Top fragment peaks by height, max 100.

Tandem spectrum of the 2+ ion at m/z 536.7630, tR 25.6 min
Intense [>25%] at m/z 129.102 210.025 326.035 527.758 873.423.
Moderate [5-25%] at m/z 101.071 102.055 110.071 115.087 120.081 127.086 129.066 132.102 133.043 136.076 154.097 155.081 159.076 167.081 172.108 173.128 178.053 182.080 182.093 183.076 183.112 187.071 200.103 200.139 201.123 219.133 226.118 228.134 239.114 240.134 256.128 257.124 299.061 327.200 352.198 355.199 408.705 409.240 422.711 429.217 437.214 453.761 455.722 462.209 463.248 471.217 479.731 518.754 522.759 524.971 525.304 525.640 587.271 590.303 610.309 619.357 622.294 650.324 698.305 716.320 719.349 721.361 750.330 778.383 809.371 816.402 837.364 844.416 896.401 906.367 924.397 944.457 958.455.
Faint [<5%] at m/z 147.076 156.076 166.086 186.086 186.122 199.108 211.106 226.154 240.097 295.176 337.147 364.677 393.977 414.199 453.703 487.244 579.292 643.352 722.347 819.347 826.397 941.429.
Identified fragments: 132.102 = y1, 219.133 = y2, 622.294 = y5, 719.349 = y6, 816.402 = y7, 408.705 = y7(2+), 873.423 = y8, 437.214 = y8(2+), 944.457 = y9, 200.103 = b2, 257.124 = b3, 941.429 = b9, 471.217 = b9(2+), 201.123 = y2-H2O, 182.093 = b2-H2O, 183.076 = b2-NH3, 239.114 = b3-H2O, 240.097 = b3-NH3, 337.147 = b4-NH3, 590.303 = b6-NH3, 750.330 = b7-NH3, 837.364 = b8-NH3, 924.397 = b9-NH3, 462.209 = b9-H2O(2+), 101.071 = a1, 172.108 = a2, 527.758 = parent-H2O(2+), 127.086 = internal GP-CO, 129.066 = internal AG, 155.081 = internal GP, 226.118 = internal AGP, 133.043 = Imm-C(cam)
Putative peptide: QAGPPRC[Carbamidomethyl]SSL
Conf.: confident, 99%
Close rivals: none
Elemental formula: C43H73N15O15S | Backbone bonds with an ion: 7 of 9 | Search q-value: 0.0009 | From protein: U5 small nuclear ribonucleoprotein 40 kDa protein (SNRNP40, Q96DI7) | Protein's organism: Homo sapiens | Precursor neutral mass: 1071.511 Da

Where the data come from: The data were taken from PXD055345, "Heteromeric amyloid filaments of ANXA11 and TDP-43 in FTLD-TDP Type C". Derived from Homo sapiens. Recorded for this sample: material: prefrontal cortex, sarkosyl-insoluble filament extract; clinical group: FTLD-TDP type C; extract: sarkosyl-insoluble, chymotrypsin digest; fraction: 1. Enzyme: chymotrypsin. Instrument: Q Exactive Plus; fragmentation: HCD.